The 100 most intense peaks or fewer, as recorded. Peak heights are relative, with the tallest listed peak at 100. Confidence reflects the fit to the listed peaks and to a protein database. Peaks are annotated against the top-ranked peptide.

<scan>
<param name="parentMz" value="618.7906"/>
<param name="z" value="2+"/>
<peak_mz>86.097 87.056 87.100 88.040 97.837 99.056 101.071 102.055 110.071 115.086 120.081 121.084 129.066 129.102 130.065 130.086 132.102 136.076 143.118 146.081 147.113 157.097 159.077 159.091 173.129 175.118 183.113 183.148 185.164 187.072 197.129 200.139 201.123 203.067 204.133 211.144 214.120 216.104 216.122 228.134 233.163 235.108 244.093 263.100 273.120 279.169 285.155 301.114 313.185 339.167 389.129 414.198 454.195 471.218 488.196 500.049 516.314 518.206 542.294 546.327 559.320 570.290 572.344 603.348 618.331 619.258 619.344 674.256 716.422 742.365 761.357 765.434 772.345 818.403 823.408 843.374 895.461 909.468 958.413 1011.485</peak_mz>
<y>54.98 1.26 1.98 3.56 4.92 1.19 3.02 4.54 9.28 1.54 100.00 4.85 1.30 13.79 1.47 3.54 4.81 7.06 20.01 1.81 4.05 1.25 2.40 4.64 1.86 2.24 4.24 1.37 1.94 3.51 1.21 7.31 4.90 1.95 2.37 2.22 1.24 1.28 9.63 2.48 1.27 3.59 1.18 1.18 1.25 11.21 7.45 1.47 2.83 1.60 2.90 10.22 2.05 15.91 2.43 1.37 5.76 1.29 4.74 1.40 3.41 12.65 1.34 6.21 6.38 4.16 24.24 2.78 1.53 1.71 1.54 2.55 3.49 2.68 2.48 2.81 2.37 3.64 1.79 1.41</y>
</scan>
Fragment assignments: 132.102 (y1), 279.169 (y2), 285.155 (b2), 414.198 (b3), 471.218 (b4), 570.290 (b5), 772.345 (b7), 843.374 (b8), 958.413 (b9), 454.195 (b4-NH3), 143.118 (a1), 542.294 (a5), 129.102 (int(GV-CO)), 157.097 (int(GV)), 159.077 (int(EG-CO)), 187.072 (int(EG)), 203.067 (int(SD)), 235.108 (int(DF-CO)), 244.093 (int(NE)), 263.100 (int(DF)), 301.114 (int(NEG)), 389.129 (int(SDAD)), 86.097 (immonium L/I), 87.056 (immonium N), 88.040 (immonium D), 102.055 (immonium E), 120.081 (immonium F), 87.100 (immonium L/I iso1), 121.084 (immonium F iso1)
Interpretation: (cam)-INEGVSDADFL - medium
Observed mass: 1235.567 Da

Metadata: organism=Flavobacterium johnsoniae. Sample details: strain: CJ1827 (streptomycin-resistant derivative of ATCC 17061); material: cell lysate; medium: Casitone Yeast Extract (CYE); extract: anti-GFP co-immunoprecipitation after DSSO cross-linking. Enzymatic digestion was performed using trypsin. The measurements were made on Q Exactive Plus. Multiply charged fragments may be listed at their singly charged m/z, since the data were charge-deconvoluted.